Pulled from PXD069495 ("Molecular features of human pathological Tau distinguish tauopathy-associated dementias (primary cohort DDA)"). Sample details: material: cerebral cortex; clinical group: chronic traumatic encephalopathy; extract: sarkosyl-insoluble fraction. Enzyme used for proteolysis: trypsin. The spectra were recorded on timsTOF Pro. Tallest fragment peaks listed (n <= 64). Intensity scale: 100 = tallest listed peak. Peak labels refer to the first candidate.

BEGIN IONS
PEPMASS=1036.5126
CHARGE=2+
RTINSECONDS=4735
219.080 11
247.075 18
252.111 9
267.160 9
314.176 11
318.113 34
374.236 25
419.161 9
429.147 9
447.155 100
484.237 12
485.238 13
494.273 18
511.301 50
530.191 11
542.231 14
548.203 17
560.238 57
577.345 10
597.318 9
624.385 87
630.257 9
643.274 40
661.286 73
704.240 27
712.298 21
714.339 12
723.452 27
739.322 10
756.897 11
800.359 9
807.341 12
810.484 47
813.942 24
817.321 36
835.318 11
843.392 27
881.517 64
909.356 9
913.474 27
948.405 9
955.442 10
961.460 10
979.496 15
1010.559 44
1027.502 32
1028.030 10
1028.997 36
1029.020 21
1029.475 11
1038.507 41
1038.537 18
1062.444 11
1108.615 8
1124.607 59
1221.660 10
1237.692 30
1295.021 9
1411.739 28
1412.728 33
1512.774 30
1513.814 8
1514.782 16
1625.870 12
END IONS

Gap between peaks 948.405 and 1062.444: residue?
The spacing comes out at 114.039. That corresponds to asparagine (N), residue mass 114.043.

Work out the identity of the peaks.
- 374.236: y3
- 511.301: y4
- 624.385: y5
- 723.452: y6
- 810.484: y7
- 881.517: y8
- 1010.559: y9
- 1124.607: y10
- 1237.692: y11
- 1411.739: y12
- 1512.774: y13
- 756.897: y13++
- 1625.870: y14
- 913.474: y16++
- 247.075: b2
- 318.113: b3
- 447.155: b4
- 560.238: b5
- 661.286: b6
- 948.405: b8
- 1062.444: b9
- 494.273: y4-NH3
- 429.147: b4-H2O
- 542.231: b5-H2O
- 643.274: b6-H2O
- 817.321: b7-H2O
- 219.080: a2
- 419.161: a4
- 1027.502: precursor-H2O++
- 252.111: internal-HN

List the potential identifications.
DMAELTC[+71.0371]LNEASVLHNLK, 99%

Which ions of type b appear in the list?
b2, b3, b4, b5, b6, b8 and b9.

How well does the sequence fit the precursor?
theoretical_mz=1036.5112; error=+1.4 ppm.

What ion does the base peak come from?
m/z 447.155 = b4; the first 4 residues (DMAE), charge 1+.